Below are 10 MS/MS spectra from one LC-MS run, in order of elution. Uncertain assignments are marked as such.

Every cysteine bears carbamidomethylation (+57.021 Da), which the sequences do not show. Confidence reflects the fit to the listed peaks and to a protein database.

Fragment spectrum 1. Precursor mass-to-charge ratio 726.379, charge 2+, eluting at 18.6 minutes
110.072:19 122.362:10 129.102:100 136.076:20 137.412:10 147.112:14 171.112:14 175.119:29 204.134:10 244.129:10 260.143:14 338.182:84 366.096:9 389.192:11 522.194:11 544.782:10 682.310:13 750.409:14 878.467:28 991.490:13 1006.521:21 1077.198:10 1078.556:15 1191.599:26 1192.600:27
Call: MKNAQGAVVVDYR as its M+1 isotope (almost certain, 99%)
Fragment assignments:
136.076 imm(Y)
171.112 internal AV
175.119 y_1
260.143 b_2
338.182 y_2
750.409 y_6
878.467 y_8
1006.521 y_9
1191.599 y_11
1192.600 y_11 iso1

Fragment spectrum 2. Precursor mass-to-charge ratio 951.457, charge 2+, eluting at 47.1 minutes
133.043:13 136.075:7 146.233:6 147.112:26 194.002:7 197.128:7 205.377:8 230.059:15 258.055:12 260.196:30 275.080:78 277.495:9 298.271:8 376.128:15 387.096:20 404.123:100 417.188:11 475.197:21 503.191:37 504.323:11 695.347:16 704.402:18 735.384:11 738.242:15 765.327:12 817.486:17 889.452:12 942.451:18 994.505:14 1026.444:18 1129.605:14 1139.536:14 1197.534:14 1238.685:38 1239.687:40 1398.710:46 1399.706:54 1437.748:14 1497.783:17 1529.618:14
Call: CNEVCGGGLHIAEMILK as its M+1 isotope (almost certain, 99%)
Fragment assignments:
133.043 a_1
147.112 y_1
258.055 b_2-NH3
260.196 y_2
275.080 b_2
376.128 a_3
387.096 b_3-NH3
404.123 b_3
475.197 a_4
503.191 b_4
504.323 y_4
704.402 y_6
817.486 y_7
942.451 precursor-NH3 2+
1238.685 y_12
1239.687 y_12 iso1
1398.710 y_13
1399.706 y_13 iso1
1497.783 y_14

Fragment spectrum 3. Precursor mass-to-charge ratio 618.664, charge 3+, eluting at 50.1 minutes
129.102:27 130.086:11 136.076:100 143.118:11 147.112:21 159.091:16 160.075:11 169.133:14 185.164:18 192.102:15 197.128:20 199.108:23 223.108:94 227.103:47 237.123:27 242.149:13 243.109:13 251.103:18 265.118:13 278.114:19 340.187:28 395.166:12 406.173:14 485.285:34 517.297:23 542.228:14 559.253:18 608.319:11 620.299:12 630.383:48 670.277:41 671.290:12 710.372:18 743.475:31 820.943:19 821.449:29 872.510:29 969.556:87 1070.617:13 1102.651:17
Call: YTYNQITPEIIEQLK as its M+1 isotope (almost certain, 99%)
Fragment assignments:
129.102 y_1-H2O
130.086 y_1-NH3
136.076 imm(Y)
147.112 y_1
199.108 internal TP
227.103 internal PE
237.123 a_2
242.149 internal QI
243.109 internal NQ
265.118 b_2
278.114 internal YN
340.187 internal PEI
406.173 internal YNQ
485.285 y_8 2+
517.297 y_4
542.228 b_4
630.383 y_5
670.277 b_5
710.372 internal PEIIEQ
743.475 y_6
872.510 y_7
969.556 y_8
1070.617 y_9

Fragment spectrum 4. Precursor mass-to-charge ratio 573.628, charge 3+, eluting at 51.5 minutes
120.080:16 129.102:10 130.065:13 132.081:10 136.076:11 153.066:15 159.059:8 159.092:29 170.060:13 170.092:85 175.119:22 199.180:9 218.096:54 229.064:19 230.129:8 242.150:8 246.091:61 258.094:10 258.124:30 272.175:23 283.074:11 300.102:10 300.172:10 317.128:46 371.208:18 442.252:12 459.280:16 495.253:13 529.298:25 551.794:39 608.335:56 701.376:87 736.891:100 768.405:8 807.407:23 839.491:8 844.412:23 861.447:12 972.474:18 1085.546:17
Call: NMAWLLQCIEAGRR as its M+1 isotope (almost certain, 99%)
Fragment assignments:
159.092 imm(W)
175.119 y_1
218.096 a_2
229.064 b_2-NH3
230.129 internal AW-CO
242.150 internal LQ
246.091 b_2
258.124 internal AW
272.175 internal WL-CO
300.102 b_3-NH3
300.172 internal WL
317.128 b_3
371.208 internal AWL
442.252 y_4-NH3
459.280 y_4
495.253 y_8 2+
551.794 y_9 2+
608.335 y_10 2+
701.376 y_11 2+
736.891 y_12 2+
844.412 y_7-NH3
972.474 y_8-NH3
1085.546 y_9-NH3

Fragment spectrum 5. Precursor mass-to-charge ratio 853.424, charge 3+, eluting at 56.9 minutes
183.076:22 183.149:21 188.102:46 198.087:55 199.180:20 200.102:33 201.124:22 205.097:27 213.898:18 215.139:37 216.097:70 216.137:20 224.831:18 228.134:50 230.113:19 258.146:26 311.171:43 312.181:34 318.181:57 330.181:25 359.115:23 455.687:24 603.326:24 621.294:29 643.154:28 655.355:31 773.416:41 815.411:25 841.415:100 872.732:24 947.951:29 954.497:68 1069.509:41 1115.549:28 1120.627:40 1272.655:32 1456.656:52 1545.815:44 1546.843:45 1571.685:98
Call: NTIGFILNIDGDNTDLGELTEHR as its M+1 isotope (highly likely, 85%)
Fragment assignments:
188.102 a_2
198.087 b_2-H2O
205.097 internal GF
215.139 internal TI
216.097 b_2
228.134 internal LN
311.171 b_3-H2O
312.181 y_2
318.181 internal IGF
655.355 y_5
841.415 y_7
947.951 y_17-NH3 2+
954.497 y_8
1069.509 y_9
1456.656 y_13
1571.685 y_14

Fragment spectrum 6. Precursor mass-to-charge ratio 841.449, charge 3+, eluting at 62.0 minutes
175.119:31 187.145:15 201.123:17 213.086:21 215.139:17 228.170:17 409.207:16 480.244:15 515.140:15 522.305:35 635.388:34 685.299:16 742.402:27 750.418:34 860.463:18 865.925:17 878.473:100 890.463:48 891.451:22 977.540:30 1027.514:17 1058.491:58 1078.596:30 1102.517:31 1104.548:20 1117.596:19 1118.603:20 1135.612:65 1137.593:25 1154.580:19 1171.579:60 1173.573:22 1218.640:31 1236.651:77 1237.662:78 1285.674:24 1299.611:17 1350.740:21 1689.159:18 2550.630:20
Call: VKIEDAGDTELITGTVQDIFTVR as its M+2 isotope (almost certain, 99%)
Fragment assignments:
175.119 y_1
187.145 internal IT-CO
201.123 internal TV
215.139 internal IT
228.170 b_2
522.305 y_4
635.388 y_5
750.418 y_6
860.463 y_7-H2O
878.473 y_7
977.540 y_8
1058.491 b_10
1078.596 y_9
1117.596 y_10-H2O
1118.603 y_10-NH3
1135.612 y_10
1154.580 b_11-NH3
1171.579 b_11
1218.640 y_11-H2O
1236.651 y_11
1237.662 y_11 iso1

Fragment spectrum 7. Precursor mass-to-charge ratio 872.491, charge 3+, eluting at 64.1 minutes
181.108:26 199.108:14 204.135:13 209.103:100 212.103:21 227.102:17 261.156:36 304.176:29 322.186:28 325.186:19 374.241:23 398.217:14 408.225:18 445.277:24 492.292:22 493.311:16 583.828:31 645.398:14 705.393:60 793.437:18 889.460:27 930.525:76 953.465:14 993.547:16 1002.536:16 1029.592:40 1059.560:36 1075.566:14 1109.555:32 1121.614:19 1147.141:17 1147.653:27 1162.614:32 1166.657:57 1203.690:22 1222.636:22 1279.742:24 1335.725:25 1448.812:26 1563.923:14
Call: HAIGLTTDSGVGLLIHVGIDTVALGGK as its M+1 isotope (almost certain, 99%)
Fragment assignments:
181.108 a_2
204.135 y_2
209.103 b_2
261.156 y_3
304.176 b_3-H2O
322.186 b_3
374.241 y_4
445.277 y_5
492.292 b_5
583.828 y_12 2+
645.398 y_7
793.437 b_16 2+
930.525 y_10
953.465 b_10
1029.592 y_11
1109.555 b_12
1147.141 y_24 2+
1166.657 y_12
1203.690 y_25 2+
1222.636 b_13
1279.742 y_13
1335.725 b_14
1448.812 b_15

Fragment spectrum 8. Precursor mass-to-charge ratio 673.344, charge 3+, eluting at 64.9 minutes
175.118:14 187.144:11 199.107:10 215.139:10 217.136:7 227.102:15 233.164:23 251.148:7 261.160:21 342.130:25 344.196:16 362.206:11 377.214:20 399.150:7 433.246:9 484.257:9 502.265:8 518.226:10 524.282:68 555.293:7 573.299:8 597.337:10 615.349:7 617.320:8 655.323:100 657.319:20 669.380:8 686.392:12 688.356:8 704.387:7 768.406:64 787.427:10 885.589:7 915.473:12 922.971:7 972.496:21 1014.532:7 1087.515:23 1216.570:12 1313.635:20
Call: IFTIASAPEDGFLMFTTR as its M+1 isotope (almost certain, 99%)
Fragment assignments:
175.118 y_1
187.144 internal TI-CO
199.107 internal PE-CO
215.139 internal TI
227.102 internal PE
233.164 a_2
261.160 b_2
342.130 internal PED
344.196 b_3-H2O
362.206 b_3
377.214 y_3
399.150 internal PEDG
433.246 internal FTIA
524.282 y_4
615.349 b_6-H2O
655.323 y_5
657.319 y_11 2+
686.392 b_7-H2O
768.406 y_6
915.473 y_7
972.496 y_8
1087.515 y_9
1216.570 y_10

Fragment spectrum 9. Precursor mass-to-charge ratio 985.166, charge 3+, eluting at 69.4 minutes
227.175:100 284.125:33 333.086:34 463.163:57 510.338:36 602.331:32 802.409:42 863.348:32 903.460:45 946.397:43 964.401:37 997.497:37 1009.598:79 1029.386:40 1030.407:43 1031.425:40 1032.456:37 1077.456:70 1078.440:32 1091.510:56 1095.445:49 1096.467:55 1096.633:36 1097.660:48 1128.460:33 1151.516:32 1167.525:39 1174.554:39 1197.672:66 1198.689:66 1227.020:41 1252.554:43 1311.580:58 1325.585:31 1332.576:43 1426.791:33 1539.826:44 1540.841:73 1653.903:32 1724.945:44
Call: QM(+15.99)FGAEGYEVVAINDLTSPSMLAHLLK as its M+3 isotope (highly likely, 85%)
Fragment assignments:
463.163 b_4-NH3
510.338 y_4
1009.598 y_9
1029.386 b_9
1096.633 y_10
1128.460 b_10
1197.672 y_11
1539.826 y_14
1540.841 y_14 iso1

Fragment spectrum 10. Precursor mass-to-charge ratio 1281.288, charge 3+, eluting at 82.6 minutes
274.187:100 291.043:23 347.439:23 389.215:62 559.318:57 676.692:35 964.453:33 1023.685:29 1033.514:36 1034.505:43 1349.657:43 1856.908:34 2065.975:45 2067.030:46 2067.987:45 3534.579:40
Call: LTFDNNYFNALYQGIPIGGYTQMVANM(+15.99)LDGIDVR as its M+2 isotope (about even, 40%); LTFDNNYFNALYQGIPIGGYTQM(+15.99)VANMLDGIDVR as its M+2 isotope (less likely, 15%)
The doubt is over which residue is modified.
Fragment assignments (top candidate):
274.187 y_2
389.215 y_3
559.318 y_5
1033.514 y_19 2+
1349.657 y_12
2065.975 y_19

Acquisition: Organisms in this study: Anaerostipes caccae and Pseudoramibacter alactolyticus. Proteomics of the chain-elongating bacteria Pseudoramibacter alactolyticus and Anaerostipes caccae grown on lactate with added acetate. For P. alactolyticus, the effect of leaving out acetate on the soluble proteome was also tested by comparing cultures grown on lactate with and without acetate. Mid-exponential cell pellets lysed by bead beating in deoxycholate/B-PER, TCA precipitation, reduction/alkylation, trypsin digestion, C18 tip cleanup; label-free nanoLC-MS/MS on Q Exactive, C18, positive mode, Top10 DDA. Sample conditions: material: cells; time: mid-exponential phase. Digestion protease: trypsin. Setup: Q Exactive, HCD.